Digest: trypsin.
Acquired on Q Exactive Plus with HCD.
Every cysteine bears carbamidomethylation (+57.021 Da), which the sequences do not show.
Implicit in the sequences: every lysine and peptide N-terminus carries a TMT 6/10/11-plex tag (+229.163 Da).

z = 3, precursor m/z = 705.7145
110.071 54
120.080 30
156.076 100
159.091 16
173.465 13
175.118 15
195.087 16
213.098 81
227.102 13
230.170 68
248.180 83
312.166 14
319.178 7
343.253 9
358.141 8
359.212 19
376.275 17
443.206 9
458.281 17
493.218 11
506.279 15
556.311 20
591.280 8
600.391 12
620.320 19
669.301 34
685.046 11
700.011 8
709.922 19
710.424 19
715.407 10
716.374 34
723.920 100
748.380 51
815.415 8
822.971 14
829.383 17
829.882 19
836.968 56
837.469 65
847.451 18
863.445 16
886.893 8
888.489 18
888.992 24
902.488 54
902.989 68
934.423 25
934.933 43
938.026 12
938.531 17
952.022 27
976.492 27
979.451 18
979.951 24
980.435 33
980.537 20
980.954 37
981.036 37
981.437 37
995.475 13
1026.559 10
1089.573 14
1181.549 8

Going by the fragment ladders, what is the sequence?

Precursor at m/z 705.7145 and 3+, hence neutral mass 2114.122 Da.

y series, C-terminal end first, starting from the mass of water plus a proton (19.018):
y1 156.076: +137.058 = H
y2 213.098: +57.022 = G
y3 312.166: +99.068 = V
y4 443.206: +131.040 = M
y6 669.301: +226.095 = a gap that may be E + P (this step gives no order)
y7 1026.559: +357.258 = K(+229.16)
Last y ion to whole peptide (MH+): 1088.57 = residues left unassigned

b ions, from the N-terminus, starting at a proton (1.007):
b1 359.212: +358.205 = E with the terminal +229.16
b2 506.279: +147.067 = F
b3 620.320: +114.041 = N
b4 748.380: +128.060 = Q
b5 847.451: +99.071 = V
b6 976.492: +129.041 = E
b7 1089.573: +113.081 = L/I

These steps get as far as EFNQVELK[226.095]MVGH, leaving the gaps open. L = Leu or Ile.

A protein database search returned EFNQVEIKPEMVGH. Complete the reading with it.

226.095 Da is PE, whose residues add up to 226.095.
Total: 2114.124 Da calculated, 2114.122 Da from the precursor.

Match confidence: 99%
Peak identities:
y1+ +H: 156.076
y2+ +G: 213.098
y3+ +V: 312.166
y4+ +M: 443.206
y6+ +PE: 669.301
y7+ +K: 1026.559
b1+ +E: 359.212
b2+ +F: 506.279
b3+ +N: 620.320
b4+ +Q: 748.380
b5+ +V: 847.451
b6+ +E: 976.492
b7+ +I: 1089.573
b8++ +K: 723.920
b10++ +PE: 836.968
b11++ +M: 902.488
b12++ +V: 952.022
b13++ +G: 980.537
y2-H2O+: 195.087
b8-NH3++: 715.407
int. PE: 227.102
int. PEM: 358.141
int. EIK: 600.391
H immonium: 110.071
F immonium: 120.080
tag ion: 230.170
b10++ iso1: 837.469
b11++ iso1: 902.989
b13++ iso1: 981.036